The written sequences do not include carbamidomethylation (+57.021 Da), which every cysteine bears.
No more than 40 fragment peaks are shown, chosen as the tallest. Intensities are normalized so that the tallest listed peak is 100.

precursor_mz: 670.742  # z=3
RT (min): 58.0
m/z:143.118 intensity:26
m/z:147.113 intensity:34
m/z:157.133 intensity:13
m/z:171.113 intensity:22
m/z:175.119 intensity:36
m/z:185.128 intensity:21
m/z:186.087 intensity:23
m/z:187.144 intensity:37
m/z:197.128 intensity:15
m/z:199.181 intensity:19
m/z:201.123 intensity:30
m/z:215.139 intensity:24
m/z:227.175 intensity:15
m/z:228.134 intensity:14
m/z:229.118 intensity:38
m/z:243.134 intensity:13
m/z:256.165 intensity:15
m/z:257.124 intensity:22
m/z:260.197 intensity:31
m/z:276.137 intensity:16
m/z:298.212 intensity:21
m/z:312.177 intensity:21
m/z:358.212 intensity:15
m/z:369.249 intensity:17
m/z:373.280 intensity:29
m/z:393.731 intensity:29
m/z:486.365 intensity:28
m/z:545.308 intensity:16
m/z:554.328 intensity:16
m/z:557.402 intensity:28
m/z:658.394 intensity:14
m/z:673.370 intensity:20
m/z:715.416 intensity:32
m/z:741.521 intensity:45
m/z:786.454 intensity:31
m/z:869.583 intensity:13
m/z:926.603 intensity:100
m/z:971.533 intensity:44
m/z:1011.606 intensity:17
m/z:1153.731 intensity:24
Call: M[+15.9949]KVAVIGAAGGIGQALALLLK [99%]
PTMs: oxidation on M1
Theoretical neutral mass: 2009.2071 Da
Share of listed intensity explained: 78%
Cleavages seen: 15 of 20
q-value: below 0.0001
Protein match: Malate dehydrogenase (mdh, B6EL39)
Location: 1-21
Measured neutral mass: 2009.204 Da
Residues whose order the peaks leave open: M1-K2, V3-V5, A15-L16
Annotation: 143.118 [VA-28 internal]; 147.113 [y1]; 157.133 [AL-28 internal]; 171.113 [VA internal]; 185.128 [AL internal]; 186.087 [GQ internal]; 187.144 [y3^2]; 199.181 [LL-28 internal]; 227.175 [LL internal]; 228.134 [GGI internal]; 256.165 [ALA internal]; 257.124 [GQA internal]; 260.197 [y2]; 276.137 [b2]; 298.212 [LAL internal]; 358.212 [b7^2]; 369.249 [ALAL internal]; 373.280 [y3]; 393.731 [b8^2]; 486.365 [y4]; 545.308 [b5]; 557.402 [y5]; 658.394 [b6]; 715.416 [b7]; 741.521 [y7]; 786.454 [b8]; 869.583 [y8]; 926.603 [y9]; 971.533 [b11]; 1153.731 [y12]

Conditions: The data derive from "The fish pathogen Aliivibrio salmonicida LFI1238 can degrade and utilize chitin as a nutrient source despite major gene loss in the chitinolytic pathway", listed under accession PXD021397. The sample comes from Aliivibrio salmonicida LFI1238. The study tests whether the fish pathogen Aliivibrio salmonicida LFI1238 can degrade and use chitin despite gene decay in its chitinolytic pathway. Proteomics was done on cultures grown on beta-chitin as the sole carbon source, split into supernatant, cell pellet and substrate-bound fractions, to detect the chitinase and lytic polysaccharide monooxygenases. Peptides were generated by digestion with trypsin. Instrument used: Q Exactive. Fragmentation used: HCD.